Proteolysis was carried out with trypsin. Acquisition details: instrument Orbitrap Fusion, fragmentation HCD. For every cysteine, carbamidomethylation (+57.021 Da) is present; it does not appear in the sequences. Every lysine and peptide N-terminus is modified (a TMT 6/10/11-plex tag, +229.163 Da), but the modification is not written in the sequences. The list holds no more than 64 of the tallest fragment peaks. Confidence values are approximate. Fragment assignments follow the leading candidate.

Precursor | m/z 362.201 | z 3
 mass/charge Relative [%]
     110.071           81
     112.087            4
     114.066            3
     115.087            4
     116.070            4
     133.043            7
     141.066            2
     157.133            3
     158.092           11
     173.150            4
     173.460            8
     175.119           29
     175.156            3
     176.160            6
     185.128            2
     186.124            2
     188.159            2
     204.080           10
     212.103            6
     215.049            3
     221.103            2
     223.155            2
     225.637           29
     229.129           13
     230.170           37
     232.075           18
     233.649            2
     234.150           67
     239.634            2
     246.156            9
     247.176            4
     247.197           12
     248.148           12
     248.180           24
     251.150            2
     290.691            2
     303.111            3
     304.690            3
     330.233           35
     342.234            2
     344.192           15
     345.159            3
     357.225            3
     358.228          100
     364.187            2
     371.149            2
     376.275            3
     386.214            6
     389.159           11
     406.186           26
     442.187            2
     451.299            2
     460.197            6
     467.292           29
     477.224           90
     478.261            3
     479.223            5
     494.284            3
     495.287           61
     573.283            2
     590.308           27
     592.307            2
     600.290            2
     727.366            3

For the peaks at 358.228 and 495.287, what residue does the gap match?
A gap of 137.059 fits histidine (H), residue mass 137.059.

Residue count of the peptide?
7 residues long.

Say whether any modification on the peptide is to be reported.
No modifications to list.

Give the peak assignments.
y1 +R 175.119; y2 +A 246.156; y3 +C 406.186; y4 +A 477.224; y5 +L 590.308; y6 +H 727.366; y6++ 364.187; b1 +Q 358.228; b2 +H 495.287; b2++ 248.148; b3++ +L 304.690; y1-NH3 158.092; y2-NH3 229.129; y3-NH3 389.159; y4-NH3 460.197; y5-NH3 573.283; b2-NH3 478.261; b2-NH3++ 239.634; a1 330.233; a2 467.292; internal LA-CO 157.133; internal LA 185.128; internal AC-CO 204.080; internal HL-CO 223.155; internal AC 232.075; internal HL 251.150; internal ACA 303.111; internal LAC 345.159; Imm-H 110.071; Imm-R-NH3 112.087; Imm-C(cam) 133.043; cleaved tag 230.170

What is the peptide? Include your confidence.
QHLACAR - 99%

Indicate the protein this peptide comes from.
NF-kappa-B inhibitor epsilon (NFKBIE, O00221), residues 338 to 344.

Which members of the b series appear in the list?
b1, b2 and b3.

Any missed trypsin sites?
No site was missed.

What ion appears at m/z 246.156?
m/z 246.156 represents y2, namely the last 2 residues (AR), charge 1+.